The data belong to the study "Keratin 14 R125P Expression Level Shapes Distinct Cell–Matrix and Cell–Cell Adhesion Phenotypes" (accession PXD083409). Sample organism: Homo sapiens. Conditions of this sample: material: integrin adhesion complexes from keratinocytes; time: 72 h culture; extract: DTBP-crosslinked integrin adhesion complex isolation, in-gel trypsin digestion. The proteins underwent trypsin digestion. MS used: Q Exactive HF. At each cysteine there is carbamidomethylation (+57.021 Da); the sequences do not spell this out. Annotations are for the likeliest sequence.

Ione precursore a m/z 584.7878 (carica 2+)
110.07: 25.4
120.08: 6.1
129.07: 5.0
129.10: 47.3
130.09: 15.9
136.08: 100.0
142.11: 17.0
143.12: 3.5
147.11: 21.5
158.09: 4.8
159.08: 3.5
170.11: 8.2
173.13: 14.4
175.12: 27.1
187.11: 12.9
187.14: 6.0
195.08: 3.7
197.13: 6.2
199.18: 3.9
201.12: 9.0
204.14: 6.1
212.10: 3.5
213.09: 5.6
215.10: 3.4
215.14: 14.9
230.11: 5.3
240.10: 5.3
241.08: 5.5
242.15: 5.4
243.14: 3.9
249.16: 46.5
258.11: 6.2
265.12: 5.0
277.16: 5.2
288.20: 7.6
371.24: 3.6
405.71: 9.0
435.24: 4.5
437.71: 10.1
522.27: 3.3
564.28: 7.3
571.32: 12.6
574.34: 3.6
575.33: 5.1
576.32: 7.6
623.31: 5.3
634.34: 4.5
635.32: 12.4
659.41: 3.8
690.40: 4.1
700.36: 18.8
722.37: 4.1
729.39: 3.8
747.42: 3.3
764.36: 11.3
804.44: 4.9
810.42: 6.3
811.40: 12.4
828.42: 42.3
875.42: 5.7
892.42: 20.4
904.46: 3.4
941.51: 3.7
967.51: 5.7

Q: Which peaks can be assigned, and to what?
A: y1 (175.12), y2 (288.20), y3 (435.24), y4 (564.28), y5 (635.32), y6 (764.36), y7 (892.42), b2 (277.16), y1-NH3 (158.09), y3-CH4SO (371.24), y5-CH4SO (571.32), y6-CH4SO (700.36), y7-CH4SO (828.42), y7-H2O^2 (437.71), y8-CH4SO (941.51), a2 (249.16), imm Y (136.08)

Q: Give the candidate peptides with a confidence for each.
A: {"YIQEAEM(ox)LR": 0.99}